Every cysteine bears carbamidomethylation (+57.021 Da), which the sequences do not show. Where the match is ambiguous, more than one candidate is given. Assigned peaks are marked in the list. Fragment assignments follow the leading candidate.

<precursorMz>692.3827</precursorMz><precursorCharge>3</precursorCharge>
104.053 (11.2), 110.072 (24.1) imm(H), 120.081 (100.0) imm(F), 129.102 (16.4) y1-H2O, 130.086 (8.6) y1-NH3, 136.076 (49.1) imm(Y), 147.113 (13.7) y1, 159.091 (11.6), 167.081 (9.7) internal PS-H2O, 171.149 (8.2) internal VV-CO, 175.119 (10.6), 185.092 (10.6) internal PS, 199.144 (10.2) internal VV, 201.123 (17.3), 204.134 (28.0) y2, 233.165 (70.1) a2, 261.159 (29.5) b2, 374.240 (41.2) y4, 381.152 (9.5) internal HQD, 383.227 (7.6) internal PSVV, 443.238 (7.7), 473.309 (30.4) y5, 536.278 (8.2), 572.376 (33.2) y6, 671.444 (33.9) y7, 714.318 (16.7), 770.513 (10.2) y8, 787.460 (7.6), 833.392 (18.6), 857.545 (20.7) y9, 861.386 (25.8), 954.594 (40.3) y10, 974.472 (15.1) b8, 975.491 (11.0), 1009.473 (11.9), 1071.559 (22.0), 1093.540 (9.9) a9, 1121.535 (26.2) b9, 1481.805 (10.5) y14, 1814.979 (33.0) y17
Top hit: IFYGLHQDFPSVVVVGLGK
Confidence: 0.99
Theoretical neutral mass: 2074.1251 Da | Precursor mass error: +0.5 ppm | Bonds covered: 12 of 18 | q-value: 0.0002 | Protein match: Cytosol aminopeptidase (lap3, A2BIC6) | Location: 83-101 | Species: Danio rerio | Residues whose order the peaks leave open: I1-F2, Y3-L5, H6-D8, G16-L17

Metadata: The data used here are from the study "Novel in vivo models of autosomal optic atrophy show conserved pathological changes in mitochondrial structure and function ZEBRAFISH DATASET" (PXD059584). The material is from Danio rerio. Experimental condition: material: larval heads. Enzyme used for proteolysis: trypsin. Instrument used: Q Exactive. Multiply charged fragments may be listed at their singly charged m/z, since the data were charge-deconvoluted.